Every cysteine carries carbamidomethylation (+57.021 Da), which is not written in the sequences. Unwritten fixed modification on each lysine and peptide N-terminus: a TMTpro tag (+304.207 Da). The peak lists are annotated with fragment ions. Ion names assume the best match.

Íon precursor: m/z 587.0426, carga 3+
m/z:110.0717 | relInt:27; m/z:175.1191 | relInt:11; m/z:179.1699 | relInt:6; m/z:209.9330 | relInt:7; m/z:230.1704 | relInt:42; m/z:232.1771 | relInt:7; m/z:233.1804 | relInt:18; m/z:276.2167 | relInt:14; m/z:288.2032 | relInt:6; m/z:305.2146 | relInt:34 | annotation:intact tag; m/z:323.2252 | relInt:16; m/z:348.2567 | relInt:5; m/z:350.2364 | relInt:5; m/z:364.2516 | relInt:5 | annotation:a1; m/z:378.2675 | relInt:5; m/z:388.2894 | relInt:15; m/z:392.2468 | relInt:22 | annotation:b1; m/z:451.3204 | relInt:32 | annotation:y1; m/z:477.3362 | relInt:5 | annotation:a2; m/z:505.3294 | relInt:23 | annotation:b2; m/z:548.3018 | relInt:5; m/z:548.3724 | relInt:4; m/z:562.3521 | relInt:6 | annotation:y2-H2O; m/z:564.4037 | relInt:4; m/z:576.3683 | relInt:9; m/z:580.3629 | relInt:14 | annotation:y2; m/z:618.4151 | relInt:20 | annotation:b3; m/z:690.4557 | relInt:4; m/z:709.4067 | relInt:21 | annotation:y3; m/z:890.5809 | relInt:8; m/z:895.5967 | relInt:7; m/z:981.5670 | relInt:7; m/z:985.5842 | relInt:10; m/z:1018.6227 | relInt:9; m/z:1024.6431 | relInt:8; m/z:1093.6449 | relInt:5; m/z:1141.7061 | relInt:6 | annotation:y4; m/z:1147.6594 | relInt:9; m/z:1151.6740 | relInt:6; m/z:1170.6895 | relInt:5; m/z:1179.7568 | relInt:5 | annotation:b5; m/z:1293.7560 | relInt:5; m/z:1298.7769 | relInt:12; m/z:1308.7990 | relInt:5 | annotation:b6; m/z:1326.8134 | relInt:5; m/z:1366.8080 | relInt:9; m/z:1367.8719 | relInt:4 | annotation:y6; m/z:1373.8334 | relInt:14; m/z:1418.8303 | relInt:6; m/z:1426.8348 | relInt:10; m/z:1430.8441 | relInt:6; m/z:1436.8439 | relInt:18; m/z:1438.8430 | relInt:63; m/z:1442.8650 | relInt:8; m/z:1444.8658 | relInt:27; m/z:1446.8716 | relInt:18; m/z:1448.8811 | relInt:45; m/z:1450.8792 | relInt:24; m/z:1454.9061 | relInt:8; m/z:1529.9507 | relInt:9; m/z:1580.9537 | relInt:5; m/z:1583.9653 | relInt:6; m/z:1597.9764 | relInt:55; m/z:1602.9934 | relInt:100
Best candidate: SLLKEEK [99%]
Modified residues: only the fixed ones
Formula: C61[13C]21H142N12[15N]6O22
Intensity explained: 21%
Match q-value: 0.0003

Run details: Material from Python bivittatus was analysed. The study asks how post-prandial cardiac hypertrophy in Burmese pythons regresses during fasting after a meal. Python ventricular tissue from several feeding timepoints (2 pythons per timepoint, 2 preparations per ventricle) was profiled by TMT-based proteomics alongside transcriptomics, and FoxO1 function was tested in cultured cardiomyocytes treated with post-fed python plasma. Conditions of this sample: material: heart ventricle tissue; mixed: pooled feeding timepoints (TMT multiplex). Proteolysis: trypsin. Mass spectrometer: Q Exactive HF-X. Peaks come from MaxQuant's processed lists, in which most multiply charged fragments are given as 1+.